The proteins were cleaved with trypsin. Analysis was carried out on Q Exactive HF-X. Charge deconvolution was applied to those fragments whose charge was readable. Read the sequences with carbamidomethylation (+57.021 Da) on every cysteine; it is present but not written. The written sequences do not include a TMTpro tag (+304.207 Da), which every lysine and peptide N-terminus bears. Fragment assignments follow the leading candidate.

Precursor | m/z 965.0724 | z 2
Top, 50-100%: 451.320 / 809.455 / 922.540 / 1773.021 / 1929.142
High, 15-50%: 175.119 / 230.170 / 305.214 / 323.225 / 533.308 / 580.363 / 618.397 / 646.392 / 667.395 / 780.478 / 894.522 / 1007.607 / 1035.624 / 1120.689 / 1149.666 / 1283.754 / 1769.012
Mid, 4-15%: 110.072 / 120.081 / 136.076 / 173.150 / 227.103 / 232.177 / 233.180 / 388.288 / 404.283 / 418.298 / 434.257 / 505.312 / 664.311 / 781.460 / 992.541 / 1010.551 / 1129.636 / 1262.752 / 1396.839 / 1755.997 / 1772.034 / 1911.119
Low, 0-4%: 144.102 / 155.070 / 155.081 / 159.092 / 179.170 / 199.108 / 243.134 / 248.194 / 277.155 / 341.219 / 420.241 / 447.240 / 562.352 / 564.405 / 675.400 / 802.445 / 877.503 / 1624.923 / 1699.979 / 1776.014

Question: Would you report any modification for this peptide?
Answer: None to report.

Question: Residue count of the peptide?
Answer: It has 11 residues.

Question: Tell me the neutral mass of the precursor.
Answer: Taking the proton mass 1.00728 off the m/z and then multiplying by 2 gives 1928.130 Da.

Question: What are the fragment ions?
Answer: {"1929.14": "prec", "809.46": "b_4", "922.54": "b_5", "451.32": "y_1", "646.39": "b_3", "533.31": "b_2", "305.21": "cleaved tag", "894.52": "y_5", "667.40": "y_3", "1035.62": "b_6", "1149.67": "b_7", "1007.61": "y_6", "1283.75": "y_8", "618.40": "a_3", "1120.69": "y_7", "580.36": "y_2", "780.48": "y_4", "1262.75": "b_8", "781.46": "a_4", "505.31": "a_2", "136.08": "imm. Y", "1396.84": "y_9", "562.35": "y_2-H2O", "277.16": "internal IY", "877.50": "y_5-NH3", "341.22": "internal LIN"}

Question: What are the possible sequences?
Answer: PMIYLINLSEK
Match confidence: probable

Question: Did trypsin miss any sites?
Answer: No site was missed.